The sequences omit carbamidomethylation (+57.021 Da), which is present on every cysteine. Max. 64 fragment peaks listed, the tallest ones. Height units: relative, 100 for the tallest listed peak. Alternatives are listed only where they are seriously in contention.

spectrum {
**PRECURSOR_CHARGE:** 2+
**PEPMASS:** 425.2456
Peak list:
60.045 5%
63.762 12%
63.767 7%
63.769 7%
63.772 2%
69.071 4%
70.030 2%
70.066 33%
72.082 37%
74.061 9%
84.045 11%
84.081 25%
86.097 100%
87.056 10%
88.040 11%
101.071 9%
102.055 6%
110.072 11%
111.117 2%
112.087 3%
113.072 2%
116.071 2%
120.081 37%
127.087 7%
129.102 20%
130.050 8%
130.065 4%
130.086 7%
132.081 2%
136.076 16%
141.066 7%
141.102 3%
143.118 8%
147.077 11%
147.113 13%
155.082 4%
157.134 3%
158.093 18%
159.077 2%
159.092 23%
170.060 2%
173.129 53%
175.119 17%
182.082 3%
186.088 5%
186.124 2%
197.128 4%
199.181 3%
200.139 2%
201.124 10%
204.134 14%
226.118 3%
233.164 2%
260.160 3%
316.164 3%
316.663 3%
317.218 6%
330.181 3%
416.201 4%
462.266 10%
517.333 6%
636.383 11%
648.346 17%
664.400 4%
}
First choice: NAFSLLGK (secure, 98%)
Elemental formula: C39H64N10O11; Explained intensity: 40%; Bond coverage: 5 of 7; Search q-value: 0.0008; Residues whose order the peaks leave open: N1-A2, S4-L5
Peak annotations: 60.05 (imm. S) | 84.08 (imm. K-NH3) | 86.10 (imm. L/I) | 87.06 (a1) | 120.08 (imm. F) | 129.10 (y1-H2O) | 130.09 (y1-NH3) | 147.11 (y1) | 158.09 (a2) | 186.09 (b2) | 186.12 (y2-H2O) | 204.13 (y2) | 317.22 (y3) | 517.33 (y5) | 664.40 (y6)

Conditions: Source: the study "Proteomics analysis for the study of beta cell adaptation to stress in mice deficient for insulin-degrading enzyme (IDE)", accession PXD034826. This one is from Mus musculus. Experimental condition: strain: NOD; material: pancreatic islets. Protein digestion was performed with trypsin. Instrument of acquisition: timsTOF. Note that fragments of known charge are reported as if singly charged.